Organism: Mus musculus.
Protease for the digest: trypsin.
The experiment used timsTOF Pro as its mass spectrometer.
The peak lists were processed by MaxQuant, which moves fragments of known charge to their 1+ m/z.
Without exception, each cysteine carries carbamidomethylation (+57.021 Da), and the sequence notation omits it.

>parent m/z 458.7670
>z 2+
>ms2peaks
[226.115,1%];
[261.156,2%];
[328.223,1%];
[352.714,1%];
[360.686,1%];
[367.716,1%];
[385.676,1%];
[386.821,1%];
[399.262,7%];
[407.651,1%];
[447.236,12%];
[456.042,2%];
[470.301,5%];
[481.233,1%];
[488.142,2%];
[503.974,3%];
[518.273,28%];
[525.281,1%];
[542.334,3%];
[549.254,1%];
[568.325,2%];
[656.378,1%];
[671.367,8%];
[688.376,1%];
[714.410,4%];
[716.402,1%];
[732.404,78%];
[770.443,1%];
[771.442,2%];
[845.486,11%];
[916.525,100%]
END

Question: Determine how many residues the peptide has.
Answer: Residue count: 8.

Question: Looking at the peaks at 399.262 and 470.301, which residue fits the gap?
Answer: The distance between the peaks is 71.039, which fits the residue mass of alanine (A), 71.037.

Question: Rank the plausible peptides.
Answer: ALK(hib)AWGGK, probable

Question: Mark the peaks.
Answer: 261.156 is y(3), 447.236 is y(4), 518.273 is y(5), 732.404 is y(6), 845.486 is y(7), 399.262 is b(3), 470.301 is b(4), 656.378 is b(5), 916.525 is precursor, 328.223 is internal-LK(hib)

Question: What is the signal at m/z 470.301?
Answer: m/z 470.301: b(4), the first 4 residues (ALKA), charge 1+.